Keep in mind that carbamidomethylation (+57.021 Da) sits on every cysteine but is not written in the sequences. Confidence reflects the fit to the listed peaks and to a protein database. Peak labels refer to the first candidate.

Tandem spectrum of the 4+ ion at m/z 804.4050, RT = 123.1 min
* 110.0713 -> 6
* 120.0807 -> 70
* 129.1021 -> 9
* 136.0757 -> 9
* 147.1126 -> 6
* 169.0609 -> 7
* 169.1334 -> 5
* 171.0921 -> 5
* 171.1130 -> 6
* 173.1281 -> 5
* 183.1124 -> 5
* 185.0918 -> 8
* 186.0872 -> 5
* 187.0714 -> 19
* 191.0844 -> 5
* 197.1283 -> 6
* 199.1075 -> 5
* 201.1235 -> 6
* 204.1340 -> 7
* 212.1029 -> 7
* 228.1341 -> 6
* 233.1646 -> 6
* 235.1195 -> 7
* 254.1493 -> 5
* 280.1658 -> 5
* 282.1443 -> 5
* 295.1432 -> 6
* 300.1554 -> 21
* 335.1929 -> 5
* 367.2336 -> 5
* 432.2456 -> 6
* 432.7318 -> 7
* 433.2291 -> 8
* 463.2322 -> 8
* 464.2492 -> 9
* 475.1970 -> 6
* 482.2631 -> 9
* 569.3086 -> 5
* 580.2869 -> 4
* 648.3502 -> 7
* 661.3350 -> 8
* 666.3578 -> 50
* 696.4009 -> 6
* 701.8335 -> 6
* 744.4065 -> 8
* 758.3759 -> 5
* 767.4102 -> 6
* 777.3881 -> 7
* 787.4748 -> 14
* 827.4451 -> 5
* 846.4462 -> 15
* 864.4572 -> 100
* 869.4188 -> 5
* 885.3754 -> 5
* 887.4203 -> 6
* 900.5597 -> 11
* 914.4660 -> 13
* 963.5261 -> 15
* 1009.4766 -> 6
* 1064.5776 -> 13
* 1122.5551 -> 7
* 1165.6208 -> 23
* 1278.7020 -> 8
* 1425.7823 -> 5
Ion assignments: 147.11 (y1 +K); 204.13 (y2 +G); 432.25 (y4 +LD); 569.31 (y5 +H); 666.36 (y6 +P); 767.41 (y7 +T); 864.46 (y8 +P); 432.73 (y8^2); 963.53 (y9 +V); 482.26 (y9^2); 1064.58 (y10 +T); 1165.62 (y11 +T); 1278.70 (y12 +I); 1425.78 (y13 +F); 187.07 (b2 +EG); 300.16 (b3 +L); 129.10 (y1-H2O); 648.35 (y6-H2O); 846.45 (y8-H2O); 914.47 (y17-NH3^2); 169.06 (b2-H2O); 282.14 (b3-H2O); 869.42 (b9-H2O); 169.13 (internal VP-CO); 171.11 (internal GL); 173.13 (internal LS-CO); 183.11 (internal LS-H2O); 186.09 (internal AN); 197.13 (internal VP); 199.11 (internal PT); 201.12 (internal LS); 212.10 (internal PN); 235.12 (internal PH); 295.14 (internal FF); 463.23 (internal PHLD); 661.34 (internal PTPHLD); 110.07 (immonium H); 120.08 (immonium F); 433.23 (y8^2 isotope)
First choice: EGLLSMANAGPNTNGSQFFITTVPTPHLDGK
Reliability: 99%
Mods: none
Elemental formula: C141H220N38O46S
Monoisotopic mass: 3213.5765 Da
Protein match: Peptidyl-prolyl cis-trans isomerase D (Ppid, Q9CR16)
Protein positions: 115-145
Species: Mus musculus
Stretches of unproven order: E1-G2, L4-F18, L28-D29

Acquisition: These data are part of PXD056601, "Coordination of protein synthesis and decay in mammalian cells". Sample organism: Mus musculus. Digestion: trypsin. Spectra were acquired by HCD fragmentation; the instrument was Orbitrap Exploris 480.